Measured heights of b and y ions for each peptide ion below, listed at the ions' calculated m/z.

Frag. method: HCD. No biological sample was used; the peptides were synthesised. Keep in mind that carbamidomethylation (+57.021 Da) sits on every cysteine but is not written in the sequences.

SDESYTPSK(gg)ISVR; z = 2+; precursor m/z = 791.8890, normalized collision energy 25
[900.526, 100] = y7
[1001.574, 49] = y8
[683.252, 14] = b6
[1164.637, 12] = y9
[361.219, 10] = y3
[332.109, 9] = b3
[419.141, 8] = b4
[1251.669, 8] = y10
[450.767, 7] = y7²⁺
[203.066, 6] = b2
[582.204, 6] = b5
[474.303, 5] = y4
[501.291, 5] = y8²⁺
[626.338, 5] = y10²⁺
[690.859, 5] = y11²⁺
[803.473, 3] = y6
[1222.559, 3] = b10
[175.119, 2] = y1
[582.822, 2] = y9²⁺
[1109.475, 2] = b9
[274.187, 1] = y2
[716.441, 1] = y5

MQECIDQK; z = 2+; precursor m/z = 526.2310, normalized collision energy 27
[792.356, 100] = y6
[260.106, 45] = b2
[275.171, 24] = y2
[663.313, 24] = y5
[920.414, 23] = y7
[390.198, 17] = y3
[389.149, 13] = b3
[460.711, 12] = y7²⁺
[503.282, 7] = y4
[777.291, 7] = b6
[147.113, 6] = y1
[549.180, 4] = b4
[332.160, 2] = y5²⁺
[662.264, 2] = b5
[905.349, 1] = b7

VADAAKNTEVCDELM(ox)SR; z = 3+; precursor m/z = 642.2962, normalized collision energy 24
[877.888, 100] = y15²⁺
[926.371, 63] = y7
[766.340, 55] = y6
[900.442, 51] = b9
[463.689, 42] = y7²⁺
[171.113, 41] = b2
[913.406, 36] = y16²⁺
[999.511, 28] = b10
[450.725, 27] = b9²⁺
[522.270, 24] = y4
[513.223, 20] = y8²⁺
[651.313, 20] = y5
[784.856, 20] = y13²⁺
[820.374, 20] = y14²⁺
[409.186, 17] = y3
[1025.439, 17] = y8
[286.140, 15] = b3
[500.259, 14] = b10²⁺
[702.309, 13] = b13²⁺
[262.151, 11] = y2
[749.337, 11] = y12²⁺
[357.177, 9] = b4
[428.214, 9] = b5
[637.788, 8] = b12²⁺
[580.274, 7] = b11²⁺
[771.400, 6] = b8
[383.674, 4] = y6²⁺
[175.119, 3] = y1
[758.851, 3] = b14²⁺
[1159.541, 3] = b11
[261.639, 2] = y4²⁺
[386.203, 2] = b8²⁺
[556.309, 2] = b6
[670.352, 2] = b7
[685.290, 2] = y11²⁺
[832.369, 2] = b15²⁺
[1369.572, 2] = y11
[1154.482, 1] = y9

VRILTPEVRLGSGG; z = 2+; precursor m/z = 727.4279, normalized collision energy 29
[645.368, 100] = y7
[809.488, 76] = b7
[871.463, 53] = y9
[1198.679, 46] = y12
[256.177, 31] = b2
[532.832, 26] = b9²⁺
[972.511, 26] = y10
[1085.595, 26] = y11
[583.393, 20] = b5
[482.345, 8] = b4
[908.556, 7] = b8
[220.093, 6] = y3
[390.198, 6] = y5
[677.894, 6] = y13²⁺
[277.114, 5] = y4
[369.261, 5] = b3
[436.235, 5] = y9²⁺
[589.374, 5] = b10²⁺
[546.299, 4] = y6
[486.759, 3] = y10²⁺
[617.885, 3] = b11²⁺
[774.410, 3] = y8
[133.061, 2] = y2

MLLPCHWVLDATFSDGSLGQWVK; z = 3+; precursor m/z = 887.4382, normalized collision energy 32
[245.132, 100] = b2
[1076.537, 75] = y10
[989.505, 44] = y9
[874.478, 42] = y8
[617.341, 40] = y5
[147.113, 27] = y1
[1037.506, 27] = b8
[432.261, 26] = y3
[1223.605, 25] = y11
[730.425, 22] = y6
[752.358, 20] = b6
[358.216, 19] = b3
[1324.653, 16] = y12
[1265.617, 15] = b10
[817.457, 14] = y7
[938.438, 13] = b7
[1150.590, 12] = b9
[246.181, 11] = y2
[1336.654, 10] = b11
[633.312, 8] = b10²⁺
[1510.717, 8] = y14
[560.319, 7] = y4
[519.257, 5] = b8²⁺
[1437.702, 5] = b12
[1395.690, 4] = y13